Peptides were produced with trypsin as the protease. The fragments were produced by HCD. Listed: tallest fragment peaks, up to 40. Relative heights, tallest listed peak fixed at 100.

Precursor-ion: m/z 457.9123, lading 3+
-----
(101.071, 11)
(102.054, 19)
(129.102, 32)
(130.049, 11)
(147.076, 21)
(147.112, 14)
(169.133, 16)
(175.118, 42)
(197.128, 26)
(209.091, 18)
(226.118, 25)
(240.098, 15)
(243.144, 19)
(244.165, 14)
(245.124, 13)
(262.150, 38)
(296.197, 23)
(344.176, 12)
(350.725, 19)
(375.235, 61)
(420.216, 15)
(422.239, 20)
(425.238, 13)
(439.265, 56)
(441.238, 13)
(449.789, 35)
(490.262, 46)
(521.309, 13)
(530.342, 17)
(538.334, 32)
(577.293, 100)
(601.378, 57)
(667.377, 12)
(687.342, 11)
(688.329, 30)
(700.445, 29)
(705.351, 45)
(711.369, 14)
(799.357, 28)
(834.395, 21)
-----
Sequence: NKPVVEQSDISR
Conf.: 99%
Alternative assignments: none in contention
Theoretical neutral mass: 1370.7154 Da
Bond coverage: 9 of 11
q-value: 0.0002
Stretches of unproven order: N1-K2, P3-V4
Peak assignments: 577.29 = y(5), 375.24 = y(3), 439.27 = b(4), 490.26 = y(4), 705.35 = y(6), 175.12 = y(1), 262.15 = y(2), 538.33 = b(5), 688.33 = y(6)-NH3, 197.13 = internal PV, 226.12 = b(2)-NH3, 296.20 = internal PVV, 834.40 = y(7), 422.24 = b(4)-NH3, 243.14 = b(2), 102.05 = immonium E, 169.13 = internal PV-CO, 521.31 = b(5)-NH3, 425.24 = internal PVVE, 245.12 = y(2)-NH3, 667.38 = b(6), 344.18 = y(6)-H2O^2, 101.07 = immonium Q, 687.34 = y(6)-H2O